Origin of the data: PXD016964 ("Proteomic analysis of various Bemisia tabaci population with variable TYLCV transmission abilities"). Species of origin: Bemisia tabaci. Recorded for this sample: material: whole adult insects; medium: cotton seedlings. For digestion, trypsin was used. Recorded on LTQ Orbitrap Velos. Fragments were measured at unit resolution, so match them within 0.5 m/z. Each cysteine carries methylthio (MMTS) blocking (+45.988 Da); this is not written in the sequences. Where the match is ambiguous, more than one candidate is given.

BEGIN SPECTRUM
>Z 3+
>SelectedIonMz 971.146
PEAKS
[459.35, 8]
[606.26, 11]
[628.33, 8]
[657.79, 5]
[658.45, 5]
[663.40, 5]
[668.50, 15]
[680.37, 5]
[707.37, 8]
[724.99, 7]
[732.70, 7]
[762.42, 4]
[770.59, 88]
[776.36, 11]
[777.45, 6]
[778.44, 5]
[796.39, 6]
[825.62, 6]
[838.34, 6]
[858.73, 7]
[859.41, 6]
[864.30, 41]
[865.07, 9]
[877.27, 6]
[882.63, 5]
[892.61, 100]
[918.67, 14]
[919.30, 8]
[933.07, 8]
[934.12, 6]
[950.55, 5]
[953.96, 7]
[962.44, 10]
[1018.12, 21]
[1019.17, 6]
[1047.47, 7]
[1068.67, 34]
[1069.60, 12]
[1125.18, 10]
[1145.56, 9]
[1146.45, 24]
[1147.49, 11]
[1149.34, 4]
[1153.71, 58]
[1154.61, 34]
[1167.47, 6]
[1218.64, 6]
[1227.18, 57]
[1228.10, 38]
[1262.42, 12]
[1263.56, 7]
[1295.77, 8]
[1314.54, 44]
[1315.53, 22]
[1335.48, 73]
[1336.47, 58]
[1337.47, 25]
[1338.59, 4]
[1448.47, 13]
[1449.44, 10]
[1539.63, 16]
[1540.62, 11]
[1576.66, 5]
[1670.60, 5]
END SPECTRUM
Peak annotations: 707.37: y6 | 838.34: y7 | 1167.47: y10 | 1335.48: y12 | 668.50: y12^2 | 882.63: y15^2 | 933.07: y16^2 | 1018.12: y18^2 | 1068.67: y19^2 | 1125.18: y20^2 | 1153.71: y21^2 | 1227.18: y22^2 | 1295.77: y23^2 | 918.67: y24^3 | 606.26: b5 | 776.36: b7 | 877.27: b8 | 1047.47: b10 | 1262.42: b12 | 1448.47: b13 | 724.99: b13^2 | 1576.66: b14 | 1149.34: y10-H2O | 859.41: b8-H2O | 777.45: b7 isotope | 1263.56: b12 isotope | 1336.47: y12 isotope | 1449.44: b13 isotope
First choice: SAYHFGITGLTNWKPASNQMGQFLSR (confident, 99%)
Molecular formula: C131H195N37O37S
Order not fixed by the main ion series: S1-A2, G9-L10, P15-A16, S17-Q19, G21-R26